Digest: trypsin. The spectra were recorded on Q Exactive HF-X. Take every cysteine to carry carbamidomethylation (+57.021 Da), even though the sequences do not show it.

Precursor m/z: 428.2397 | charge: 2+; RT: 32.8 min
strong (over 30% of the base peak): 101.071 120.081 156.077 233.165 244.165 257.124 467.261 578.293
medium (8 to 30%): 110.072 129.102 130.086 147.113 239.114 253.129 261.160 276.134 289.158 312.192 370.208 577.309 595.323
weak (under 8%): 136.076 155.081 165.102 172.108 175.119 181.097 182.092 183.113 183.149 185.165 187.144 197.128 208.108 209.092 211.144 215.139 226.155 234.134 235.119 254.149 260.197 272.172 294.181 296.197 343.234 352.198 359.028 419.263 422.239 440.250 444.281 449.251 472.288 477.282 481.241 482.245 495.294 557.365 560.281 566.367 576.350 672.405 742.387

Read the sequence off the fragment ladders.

The uncharged mass of the precursor at m/z 428.2397 (2+) is 854.465 Da.

Beginning at water plus a proton (19.018), read the y ions from the C-terminus:
y1 156.077: +137.059 = H
y2 257.124: +101.047 = T
y3 370.208: +113.084 = L/I
y4 467.261: +97.053 = P
y5 595.323: +128.062 = Q
y6 742.387: +147.064 = F
Remaining mass between the last y ion and MH+: 113.09 = L/I

The peptide LFQPLTH is the match, with a theoretical mass of 854.465 Da. Note that the steps do not separate L from I.

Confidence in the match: near certain
Labelled peaks: y1 156.077, y2 257.124, y3 370.208, y4 467.261, y4^2 234.134, y5 595.323, y6 742.387, b2 261.160, y2-H2O 239.114, y3-H2O 352.198, y4-H2O 449.251, y5-H2O 577.309, y5-NH3 578.293, y5-H2O^2 289.158, a2 233.165, int(PL-CO) 183.149, int(LT-CO) 187.144, int(LT-H2O) 197.128, int(PL) 211.144, int(LT) 215.139, int(FQ) 276.134, int(PLT-H2O) 294.181, int(PLT) 312.192, int(QPLT) 440.250, imm Q 101.071, imm H 110.072, imm F 120.081